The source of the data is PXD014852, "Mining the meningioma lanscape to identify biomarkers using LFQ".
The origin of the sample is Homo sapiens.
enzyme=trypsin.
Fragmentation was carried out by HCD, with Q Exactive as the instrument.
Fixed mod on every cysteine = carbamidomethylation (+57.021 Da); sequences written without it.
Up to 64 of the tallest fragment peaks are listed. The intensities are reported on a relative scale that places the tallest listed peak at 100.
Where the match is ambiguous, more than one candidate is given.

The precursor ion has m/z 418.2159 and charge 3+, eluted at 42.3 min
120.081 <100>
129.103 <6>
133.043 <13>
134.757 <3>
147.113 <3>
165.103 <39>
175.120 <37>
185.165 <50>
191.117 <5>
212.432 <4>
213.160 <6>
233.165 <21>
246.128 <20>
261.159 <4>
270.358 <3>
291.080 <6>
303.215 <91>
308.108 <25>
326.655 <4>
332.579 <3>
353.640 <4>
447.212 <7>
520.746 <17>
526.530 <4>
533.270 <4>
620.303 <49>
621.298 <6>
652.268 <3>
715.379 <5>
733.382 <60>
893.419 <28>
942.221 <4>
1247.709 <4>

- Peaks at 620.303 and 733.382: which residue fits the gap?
  The gap comes to 113.079. The residue that fits is leucine or isoleucine (L/I), residue mass 113.084.

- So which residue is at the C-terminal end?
  That is arginine (R).

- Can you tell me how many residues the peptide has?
  Residues: 10.

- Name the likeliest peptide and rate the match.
  VLFCLSDDKR
Assignment confidence: firm, 99%

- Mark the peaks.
  Imm-F: 120.081
Imm-C(cam): 133.043
y(1)+: 175.120
a(2)+: 185.165
b(2)+: 213.160
internal LF-CO: 233.165
internal LF: 261.159
y(2)+: 303.215
internal FC: 308.108
y(7)++: 447.212
y(8)++: 520.746
y(4)+: 533.270
y(5)+: 620.303
y(6)-H2O+: 715.379
y(6)+: 733.382
y(7)+: 893.419

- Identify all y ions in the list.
  y1, y2, y4, y5, y6, y7 and y8.

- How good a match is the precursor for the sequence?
  Computed m/z 418.2167, giving -1.8 ppm error.

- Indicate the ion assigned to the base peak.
  You are looking at Imm-F at m/z 120.081, which corresponds to the immonium ion of phenylalanine.